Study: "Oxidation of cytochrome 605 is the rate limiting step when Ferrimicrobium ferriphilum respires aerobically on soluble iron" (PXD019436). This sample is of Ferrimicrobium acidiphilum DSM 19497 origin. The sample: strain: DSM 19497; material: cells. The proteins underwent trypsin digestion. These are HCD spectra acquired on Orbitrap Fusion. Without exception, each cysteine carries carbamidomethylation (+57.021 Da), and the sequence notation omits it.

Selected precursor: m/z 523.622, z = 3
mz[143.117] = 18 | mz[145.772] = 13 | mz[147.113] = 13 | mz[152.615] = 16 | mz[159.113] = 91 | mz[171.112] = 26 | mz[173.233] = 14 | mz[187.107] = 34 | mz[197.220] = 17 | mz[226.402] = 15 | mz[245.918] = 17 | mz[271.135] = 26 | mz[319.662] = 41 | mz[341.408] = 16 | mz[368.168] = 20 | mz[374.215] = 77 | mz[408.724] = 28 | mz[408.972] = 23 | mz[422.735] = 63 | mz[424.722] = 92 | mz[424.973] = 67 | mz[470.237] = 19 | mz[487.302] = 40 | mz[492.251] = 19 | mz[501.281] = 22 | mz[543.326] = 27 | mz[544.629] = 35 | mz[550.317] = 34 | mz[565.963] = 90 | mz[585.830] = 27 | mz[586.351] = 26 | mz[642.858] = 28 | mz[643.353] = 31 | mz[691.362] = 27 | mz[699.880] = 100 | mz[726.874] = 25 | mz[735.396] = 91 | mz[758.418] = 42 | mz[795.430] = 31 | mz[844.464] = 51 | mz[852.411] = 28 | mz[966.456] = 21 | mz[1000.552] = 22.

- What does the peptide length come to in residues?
  Residues: 16.

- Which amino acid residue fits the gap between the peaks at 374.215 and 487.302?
  The spacing comes out at 113.087. That corresponds to leucine or isoleucine (L/I), residue mass 113.084.

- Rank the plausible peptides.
  VANNAVNKGDVLGAAR [99%]

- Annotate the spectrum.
  374.215 y4
487.302 y5
758.418 y8
1000.552 y10
550.317 y11²⁺
585.830 y12²⁺
642.858 y13²⁺
699.880 y14²⁺
735.396 y15²⁺
171.112 b2
470.237 b5
492.251 b10²⁺
691.362 y14-NH3²⁺
726.874 y15-NH3²⁺
966.456 b10-NH3
143.117 a2